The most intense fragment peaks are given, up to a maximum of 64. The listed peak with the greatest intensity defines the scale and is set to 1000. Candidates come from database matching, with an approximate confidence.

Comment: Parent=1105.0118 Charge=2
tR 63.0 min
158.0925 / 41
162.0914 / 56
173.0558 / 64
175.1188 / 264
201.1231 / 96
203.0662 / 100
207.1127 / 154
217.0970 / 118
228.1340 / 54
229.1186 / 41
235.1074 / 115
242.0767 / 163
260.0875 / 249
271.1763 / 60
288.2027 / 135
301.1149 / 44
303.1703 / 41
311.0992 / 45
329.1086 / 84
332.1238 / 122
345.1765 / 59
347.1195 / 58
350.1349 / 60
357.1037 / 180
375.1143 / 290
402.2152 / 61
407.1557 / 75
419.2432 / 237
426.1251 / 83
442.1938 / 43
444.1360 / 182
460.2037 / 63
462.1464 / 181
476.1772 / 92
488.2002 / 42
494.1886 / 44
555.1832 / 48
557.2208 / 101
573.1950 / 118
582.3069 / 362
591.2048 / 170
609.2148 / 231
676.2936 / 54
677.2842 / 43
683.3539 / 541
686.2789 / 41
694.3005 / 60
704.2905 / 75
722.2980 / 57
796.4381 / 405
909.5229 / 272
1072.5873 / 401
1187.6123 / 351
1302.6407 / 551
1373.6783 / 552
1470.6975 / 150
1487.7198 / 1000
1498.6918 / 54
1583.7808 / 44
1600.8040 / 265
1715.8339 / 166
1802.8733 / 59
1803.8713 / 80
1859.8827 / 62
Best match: FSDGSDINADDYLLTYMLR (99%)
PTMs: none
Chemical formula: C97H145N23O34S
Calculated monoisotopic mass: 2208.0045 Da
Error: +2.1 ppm
Protein match: ABC transporter, substrate-binding protein, family 5 (RIL182_03276, C7G7D7)
Protein positions: 140-158
Precursor neutral mass: 2208.009 Da
Order not fixed by the main ion series: F1-S2
What each peak is: 175.12 is y1, 288.20 is y2, 419.24 is y3, 582.31 is y4, 683.35 is y5, 796.44 is y6, 909.52 is y7, 1072.59 is y8, 1187.61 is y9, 1302.64 is y10, 1373.68 is y11, 1487.72 is y12, 1600.80 is y13, 1715.83 is y14, 1802.87 is y15, 1859.88 is y16, 235.11 is b2, 350.13 is b3, 407.16 is b4, 494.19 is b5, 609.21 is b6, 722.30 is b7, 158.09 is y1-NH3, 271.18 is y2-NH3, 402.22 is y3-NH3, 1470.70 is y12-NH3, 1583.78 is y13-NH3, 217.10 is b2-H2O, 332.12 is b3-H2O, 476.18 is b5-H2O, 591.20 is b6-H2O, 704.29 is b7-H2O, 207.11 is a2, 694.30 is a7, 173.06 is internal DG, 201.12 is internal DI-CO, 203.07 is internal SD, 228.13 is internal IN, 229.12 is internal DI, 242.08 is internal SDG-H2O, 260.09 is internal SDG, 301.11 is internal NAD, 347.12 is internal SDGS, 375.11 is internal DGSD, 1803.87 is y15 iso1

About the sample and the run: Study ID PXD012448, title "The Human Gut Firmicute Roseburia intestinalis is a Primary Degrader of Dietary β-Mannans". Sample source (organism): Roseburia intestinalis L1-82. Mid-exponential cultures; bead-beating lysis, TCA precipitation, SDS-PAGE cut into five slices, in-gel tryptic digestion, C18 ZipTip desalting; nanoLC-MS/MS on Q Exactive; MaxQuant label-free quantification. Experimental condition: strain: L1-82; genome: PRJNA30005; medium: YCFA with 0.5% acetylated galactoglucomannan; time: mid-exponential phase. Proteolysis: trypsin. Note that the data were acquired on Q Exactive with HCD fragmentation.